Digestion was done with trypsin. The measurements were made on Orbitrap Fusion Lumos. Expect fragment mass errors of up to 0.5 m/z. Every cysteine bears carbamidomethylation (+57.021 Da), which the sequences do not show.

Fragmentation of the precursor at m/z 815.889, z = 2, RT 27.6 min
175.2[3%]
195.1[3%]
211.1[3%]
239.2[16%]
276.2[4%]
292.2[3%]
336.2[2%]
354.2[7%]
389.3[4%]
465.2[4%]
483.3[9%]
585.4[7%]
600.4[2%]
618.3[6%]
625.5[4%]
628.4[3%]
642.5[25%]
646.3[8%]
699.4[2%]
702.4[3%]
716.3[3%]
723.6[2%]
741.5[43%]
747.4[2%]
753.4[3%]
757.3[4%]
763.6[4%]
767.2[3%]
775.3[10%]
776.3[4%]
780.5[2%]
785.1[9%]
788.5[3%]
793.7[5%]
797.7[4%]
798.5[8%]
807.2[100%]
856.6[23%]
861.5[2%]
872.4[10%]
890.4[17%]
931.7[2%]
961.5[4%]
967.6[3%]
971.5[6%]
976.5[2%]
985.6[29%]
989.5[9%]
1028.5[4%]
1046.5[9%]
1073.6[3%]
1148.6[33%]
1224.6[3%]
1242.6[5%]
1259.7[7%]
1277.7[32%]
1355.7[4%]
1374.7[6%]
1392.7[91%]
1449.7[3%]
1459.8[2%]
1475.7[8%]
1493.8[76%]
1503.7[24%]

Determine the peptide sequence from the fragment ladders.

For precursor m/z 815.889 and charge 2+: neutral mass 1629.763 Da.

y-ion ladder, read starting at the C-terminus, from H2O plus a proton (19.018):
y1 175.2: +156.2 = R
y2 276.2: +101.0 = T
y3 389.3: +113.1 = L/I
y5 585.4: +196.1 = a gap consistent with P + V
y6 642.5: +57.1 = G
y7 741.5: +99.0 = V
y8 856.6: +115.1 = D
y9 985.6: +129.0 = E
y10 1148.6: +163.0 = Y
y11 1277.7: +129.1 = E
y12 1392.7: +115.0 = D
y13 1493.8: +101.1 = T
Beyond the last y ion, up to the whole peptide (MH+): 137.0 = H

b series | from N-terminus | start H+ (1.007):
b2 239.2: +238.2 = a gap consistent with H + T
b3 354.2: +115.0 = D
b4 483.3: +129.1 = E
b5 646.3: +163.0 = Y
b6 775.3: +129.0 = E
b7 890.4: +115.1 = D
b8 989.5: +99.1 = V
b9 1046.5: +57.0 = G
b11 1242.6: +196.1 = a gap consistent with P + V
b12 1355.7: +113.1 = L/I
Last b -> MH+ - H2O (whole peptide): 257.1 = a gap consistent with A + W, or C(+57.02) + P, or E + K/Q, or R + T

Partial sequence: HTDEYEDVG<196.1>LTR. I and L are not distinguished.

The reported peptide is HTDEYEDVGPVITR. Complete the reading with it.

196.1 = PV (calculated 196.121)
Total: 1629.763 Da calculated, 1629.763 Da from the precursor.

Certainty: very high, 99%
Explained peaks: 175.2 -> y1, 276.2 -> y2, 389.3 -> y3, 585.4 -> y5, 642.5 -> y6, 741.5 -> y7, 856.6 -> y8, 985.6 -> y9, 1148.6 -> y10, 1277.7 -> y11, 1392.7 -> y12, 1493.8 -> y13, 239.2 -> b2, 354.2 -> b3, 483.3 -> b4, 646.3 -> b5, 775.3 -> b6, 890.4 -> b7, 989.5 -> b8, 1046.5 -> b9, 1242.6 -> b11, 1355.7 -> b12, 625.5 -> y6-17, 723.6 -> y7-18, 967.6 -> y9-18, 1259.7 -> y11-18, 1374.7 -> y12-18, 1475.7 -> y13-18, 336.2 -> b3-18, 465.2 -> b4-18, 628.4 -> b5-18, 757.3 -> b6-18, 872.4 -> b7-18, 971.5 -> b8-18, 1028.5 -> b9-18, 1224.6 -> b11-18, 211.1 -> a2, 618.3 -> a5, 961.5 -> a8, 807.2 -> precursor-18(2+), 776.3 -> b6+i